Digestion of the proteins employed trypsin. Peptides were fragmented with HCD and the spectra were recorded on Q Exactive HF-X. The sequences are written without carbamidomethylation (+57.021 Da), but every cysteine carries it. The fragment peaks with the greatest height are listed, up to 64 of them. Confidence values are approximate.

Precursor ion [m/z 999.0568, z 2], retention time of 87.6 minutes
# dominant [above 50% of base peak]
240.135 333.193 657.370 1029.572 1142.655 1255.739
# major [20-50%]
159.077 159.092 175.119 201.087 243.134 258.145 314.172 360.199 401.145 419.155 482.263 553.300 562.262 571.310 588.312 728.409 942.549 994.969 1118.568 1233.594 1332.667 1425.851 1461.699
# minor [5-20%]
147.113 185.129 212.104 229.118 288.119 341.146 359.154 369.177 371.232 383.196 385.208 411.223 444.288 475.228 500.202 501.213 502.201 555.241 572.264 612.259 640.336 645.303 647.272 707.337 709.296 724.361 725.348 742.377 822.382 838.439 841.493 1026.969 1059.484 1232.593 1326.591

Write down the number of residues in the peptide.
It contains 20 residues.

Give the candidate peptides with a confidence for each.
GLGTNEGLIISTLAPLSNAR
Estimated confidence: 99%

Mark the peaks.
175.12 y1
360.20 y3
555.24 b6-NH3
572.26 b6
612.26 b7-NH3
640.34 y6-NH3
657.37 y6
724.36 b8-H2O
725.35 b8-NH3
728.41 y7
742.38 b8
838.44 b9-NH3
841.49 y8
942.55 y9
1029.57 y10
1142.66 y11
1255.74 y12
1425.85 y14

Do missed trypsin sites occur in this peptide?
No.

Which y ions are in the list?
y1, y3, y6, y7, y8, y9, y10, y11, y12 and y14.